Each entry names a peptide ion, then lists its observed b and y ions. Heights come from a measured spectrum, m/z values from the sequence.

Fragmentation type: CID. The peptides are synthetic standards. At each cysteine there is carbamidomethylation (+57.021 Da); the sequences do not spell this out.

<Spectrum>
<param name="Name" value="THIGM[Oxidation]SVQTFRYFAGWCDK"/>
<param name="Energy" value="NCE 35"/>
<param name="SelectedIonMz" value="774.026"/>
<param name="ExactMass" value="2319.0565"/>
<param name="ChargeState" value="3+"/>
<peak_list>
  <peak moz="239.114" intensity="14" assignment="b2"/>
  <peak moz="262.140" intensity="1" assignment="y2"/>
  <peak moz="322.147" intensity="1" assignment="b6++"/>
  <peak moz="333.139" intensity="1" assignment="y5++"/>
  <peak moz="352.198" intensity="15" assignment="b3"/>
  <peak moz="371.681" intensity="1" assignment="b7++"/>
  <peak moz="409.219" intensity="1" assignment="b4"/>
  <peak moz="422.170" intensity="3" assignment="y3"/>
  <peak moz="442.192" intensity="1" assignment="y7++"/>
  <peak moz="486.234" intensity="1" assignment="b9++"/>
  <peak moz="523.724" intensity="1" assignment="y8++"/>
  <peak moz="556.255" intensity="2" assignment="b5"/>
  <peak moz="559.769" intensity="1" assignment="b10++"/>
  <peak moz="601.774" intensity="2" assignment="y9++"/>
  <peak moz="608.250" intensity="2" assignment="y4"/>
  <peak moz="637.819" intensity="1" assignment="b11++"/>
  <peak moz="643.287" intensity="4" assignment="b6"/>
  <peak moz="665.271" intensity="8" assignment="y5"/>
  <peak moz="719.351" intensity="7" assignment="b12++"/>
  <peak moz="725.832" intensity="5" assignment="y11++"/>
  <peak moz="736.308" intensity="4" assignment="y6"/>
  <peak moz="742.355" intensity="18" assignment="b7"/>
  <peak moz="789.862" intensity="1" assignment="y12++"/>
  <peak moz="792.885" intensity="3" assignment="b13++"/>
  <peak moz="828.404" intensity="5" assignment="b14++"/>
  <peak moz="856.914" intensity="2" assignment="b15++"/>
  <peak moz="870.414" intensity="1" assignment="b8"/>
  <peak moz="882.912" intensity="5" assignment="y14++"/>
  <peak moz="883.377" intensity="7" assignment="y7"/>
  <peak moz="971.461" intensity="1" assignment="b9"/>
  <peak moz="984.940" intensity="73" assignment="y16++"/>
  <peak moz="1029.969" intensity="4" assignment="b17++"/>
  <peak moz="1041.482" intensity="100" assignment="y17++"/>
  <peak moz="1046.440" intensity="2" assignment="y8"/>
  <peak moz="1087.483" intensity="7" assignment="b18++"/>
  <peak moz="1110.012" intensity="2" assignment="y18++"/>
  <peak moz="1118.530" intensity="1" assignment="b10"/>
  <peak moz="1202.541" intensity="2" assignment="y9"/>
  <peak moz="1274.631" intensity="1" assignment="b11"/>
  <peak moz="1349.609" intensity="1" assignment="y10"/>
  <peak moz="1450.657" intensity="1" assignment="y11"/>
  <peak moz="1578.716" intensity="1" assignment="y12"/>
</peak_list>
</Spectrum>

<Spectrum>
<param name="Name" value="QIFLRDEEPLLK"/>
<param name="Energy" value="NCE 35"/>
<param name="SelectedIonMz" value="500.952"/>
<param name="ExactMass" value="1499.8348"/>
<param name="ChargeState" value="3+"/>
<peak_list>
  <peak moz="147.113" intensity="3" assignment="y1"/>
  <peak moz="235.670" intensity="7" assignment="y4++"/>
  <peak moz="242.150" intensity="5" assignment="b2"/>
  <peak moz="260.197" intensity="4" assignment="y2"/>
  <peak moz="300.192" intensity="1" assignment="y5++"/>
  <peak moz="329.705" intensity="3" assignment="b5++"/>
  <peak moz="364.713" intensity="1" assignment="y6++"/>
  <peak moz="373.281" intensity="7" assignment="y3"/>
  <peak moz="387.219" intensity="2" assignment="b6++"/>
  <peak moz="389.218" intensity="1" assignment="b3"/>
  <peak moz="422.227" intensity="2" assignment="y7++"/>
  <peak moz="451.740" intensity="1" assignment="b7++"/>
  <peak moz="470.334" intensity="35" assignment="y4"/>
  <peak moz="502.302" intensity="1" assignment="b4"/>
  <peak moz="516.261" intensity="1" assignment="b8++"/>
  <peak moz="556.819" intensity="39" assignment="y9++"/>
  <peak moz="599.376" intensity="14" assignment="y5"/>
  <peak moz="621.330" intensity="4" assignment="b10++"/>
  <peak moz="630.353" intensity="100" assignment="y10++"/>
  <peak moz="658.404" intensity="1" assignment="b5"/>
  <peak moz="677.872" intensity="2" assignment="b11++"/>
  <peak moz="686.895" intensity="3" assignment="y11++"/>
  <peak moz="728.419" intensity="4" assignment="y6"/>
  <peak moz="773.430" intensity="1" assignment="b6"/>
  <peak moz="843.446" intensity="3" assignment="y7"/>
  <peak moz="1031.516" intensity="1" assignment="b8"/>
  <peak moz="1241.652" intensity="1" assignment="b10"/>
</peak_list>
</Spectrum>

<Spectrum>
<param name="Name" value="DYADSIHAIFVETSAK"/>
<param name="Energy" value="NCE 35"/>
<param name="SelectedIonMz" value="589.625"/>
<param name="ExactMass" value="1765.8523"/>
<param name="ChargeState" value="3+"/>
<peak_list>
  <peak moz="218.150" intensity="1" assignment="y2"/>
  <peak moz="268.140" intensity="1" assignment="y5++"/>
  <peak moz="279.098" intensity="8" assignment="b2"/>
  <peak moz="305.182" intensity="1" assignment="y3"/>
  <peak moz="317.674" intensity="1" assignment="y6++"/>
  <peak moz="350.135" intensity="3" assignment="b3"/>
  <peak moz="391.208" intensity="3" assignment="y7++"/>
  <peak moz="401.672" intensity="1" assignment="b7++"/>
  <peak moz="406.230" intensity="1" assignment="y4"/>
  <peak moz="437.190" intensity="1" assignment="b8++"/>
  <peak moz="465.162" intensity="1" assignment="b4"/>
  <peak moz="483.269" intensity="1" assignment="y9++"/>
  <peak moz="493.733" intensity="4" assignment="b9++"/>
  <peak moz="535.272" intensity="5" assignment="y5"/>
  <peak moz="551.798" intensity="5" assignment="y10++"/>
  <peak moz="552.194" intensity="2" assignment="b5"/>
  <peak moz="567.267" intensity="4" assignment="b10++"/>
  <peak moz="608.340" intensity="3" assignment="y11++"/>
  <peak moz="616.801" intensity="1" assignment="b11++"/>
  <peak moz="634.341" intensity="4" assignment="y6"/>
  <peak moz="651.856" intensity="4" assignment="y12++"/>
  <peak moz="665.278" intensity="1" assignment="b6"/>
  <peak moz="709.370" intensity="14" assignment="y13++"/>
  <peak moz="731.846" intensity="4" assignment="b13++"/>
  <peak moz="744.888" intensity="100" assignment="y14++"/>
  <peak moz="781.409" intensity="11" assignment="y7"/>
  <peak moz="802.337" intensity="1" assignment="b7"/>
  <peak moz="810.881" intensity="1" assignment="b15++"/>
  <peak moz="826.420" intensity="2" assignment="y15++"/>
  <peak moz="873.374" intensity="2" assignment="b8"/>
  <peak moz="894.493" intensity="1" assignment="y8"/>
  <peak moz="965.530" intensity="1" assignment="y9"/>
  <peak moz="986.458" intensity="2" assignment="b9"/>
  <peak moz="1102.589" intensity="1" assignment="y10"/>
  <peak moz="1133.526" intensity="1" assignment="b10"/>
  <peak moz="1215.673" intensity="1" assignment="y11"/>
  <peak moz="1232.595" intensity="1" assignment="b11"/>
</peak_list>
</Spectrum>

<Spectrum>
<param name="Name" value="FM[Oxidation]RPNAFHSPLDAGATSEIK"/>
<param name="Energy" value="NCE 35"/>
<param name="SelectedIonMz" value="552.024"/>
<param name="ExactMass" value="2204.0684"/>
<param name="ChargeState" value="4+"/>
<peak_list>
  <peak moz="195.123" intensity="1" assignment="y3++"/>
  <peak moz="226.110" intensity="1" assignment="b3++"/>
  <peak moz="260.197" intensity="14" assignment="y2"/>
  <peak moz="289.163" intensity="12" assignment="y5++"/>
  <peak moz="295.111" intensity="1" assignment="b2"/>
  <peak moz="324.682" intensity="4" assignment="y6++"/>
  <peak moz="331.658" intensity="1" assignment="b5++"/>
  <peak moz="353.193" intensity="2" assignment="y7++"/>
  <peak moz="367.176" intensity="1" assignment="b6++"/>
  <peak moz="368.840" intensity="2" assignment="b9+++"/>
  <peak moz="388.711" intensity="13" assignment="y8++"/>
  <peak moz="389.239" intensity="13" assignment="y3"/>
  <peak moz="401.191" intensity="2" assignment="b10+++"/>
  <peak moz="438.885" intensity="18" assignment="b11+++"/>
  <peak moz="440.710" intensity="2" assignment="b7++"/>
  <peak moz="442.561" intensity="1" assignment="y13+++"/>
  <peak moz="446.225" intensity="3" assignment="y9++"/>
  <peak moz="451.212" intensity="1" assignment="b3"/>
  <peak moz="476.271" intensity="32" assignment="y4"/>
  <peak moz="477.228" intensity="77" assignment="b12+++"/>
  <peak moz="491.584" intensity="6" assignment="y14+++"/>
  <peak moz="500.907" intensity="77" assignment="b13+++"/>
  <peak moz="509.240" intensity="9" assignment="b8++"/>
  <peak moz="543.593" intensity="92" assignment="b15+++"/>
  <peak moz="552.756" intensity="1" assignment="b9++"/>
  <peak moz="577.275" intensity="79" assignment="b16+++"/>
  <peak moz="577.319" intensity="79" assignment="y5"/>
  <peak moz="585.628" intensity="2" assignment="y17+++"/>
  <peak moz="594.809" intensity="5" assignment="y12++"/>
  <peak moz="601.282" intensity="8" assignment="b10++"/>
  <peak moz="637.662" intensity="14" assignment="y18+++"/>
  <peak moz="648.356" intensity="23" assignment="y6"/>
  <peak moz="649.300" intensity="10" assignment="b18+++"/>
  <peak moz="657.824" intensity="18" assignment="b11++"/>
  <peak moz="662.308" intensity="1" assignment="b5"/>
  <peak moz="663.338" intensity="2" assignment="y13++"/>
  <peak moz="686.674" intensity="4" assignment="y19+++"/>
  <peak moz="705.378" intensity="43" assignment="y7"/>
  <peak moz="715.338" intensity="100" assignment="b12++"/>
  <peak moz="733.345" intensity="1" assignment="b6"/>
  <peak moz="736.873" intensity="4" assignment="y14++"/>
  <peak moz="750.856" intensity="57" assignment="b13++"/>
  <peak moz="772.391" intensity="4" assignment="y15++"/>
  <peak moz="776.415" intensity="7" assignment="y8"/>
  <peak moz="779.367" intensity="93" assignment="b14++"/>
  <peak moz="814.886" intensity="31" assignment="b15++"/>
  <peak moz="829.413" intensity="1" assignment="y16++"/>
  <peak moz="865.409" intensity="2" assignment="b16++"/>
  <peak moz="880.413" intensity="1" assignment="b7"/>
  <peak moz="891.442" intensity="7" assignment="y9"/>
  <peak moz="908.925" intensity="1" assignment="b17++"/>
  <peak moz="1004.526" intensity="1" assignment="y10"/>
  <peak moz="1017.472" intensity="1" assignment="b8"/>
  <peak moz="1104.504" intensity="1" assignment="b9"/>
  <peak moz="1325.670" intensity="1" assignment="y13"/>
</peak_list>
</Spectrum>

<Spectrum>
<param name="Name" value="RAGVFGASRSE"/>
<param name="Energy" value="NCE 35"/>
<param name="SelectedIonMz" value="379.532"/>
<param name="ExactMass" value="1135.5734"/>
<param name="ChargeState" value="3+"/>
<peak_list>
  <peak moz="143.087" intensity="3" assignment="b3++"/>
  <peak moz="148.060" intensity="29" assignment="y1"/>
  <peak moz="196.100" intensity="3" assignment="y3++"/>
  <peak moz="228.146" intensity="5" assignment="b2"/>
  <peak moz="235.092" intensity="13" assignment="y2"/>
  <peak moz="266.156" intensity="28" assignment="b5++"/>
  <peak moz="275.135" intensity="14" assignment="y5++"/>
  <peak moz="285.167" intensity="11" assignment="b3"/>
  <peak moz="294.666" intensity="66" assignment="b6++"/>
  <peak moz="303.646" intensity="38" assignment="y6++"/>
  <peak moz="330.185" intensity="88" assignment="b7++"/>
  <peak moz="373.701" intensity="100" assignment="b8++"/>
  <peak moz="384.235" intensity="27" assignment="b4"/>
  <peak moz="391.194" intensity="12" assignment="y3"/>
  <peak moz="426.714" intensity="9" assignment="y8++"/>
  <peak moz="451.751" intensity="25" assignment="b9++"/>
  <peak moz="455.225" intensity="9" assignment="y9++"/>
  <peak moz="478.226" intensity="56" assignment="y4"/>
  <peak moz="490.743" intensity="23" assignment="y10++"/>
  <peak moz="495.267" intensity="31" assignment="b10++"/>
  <peak moz="531.304" intensity="49" assignment="b5"/>
  <peak moz="549.263" intensity="11" assignment="y5"/>
  <peak moz="588.325" intensity="32" assignment="b6"/>
  <peak moz="606.284" intensity="17" assignment="y6"/>
  <peak moz="659.362" intensity="5" assignment="b7"/>
  <peak moz="746.394" intensity="1" assignment="b8"/>
</peak_list>
</Spectrum>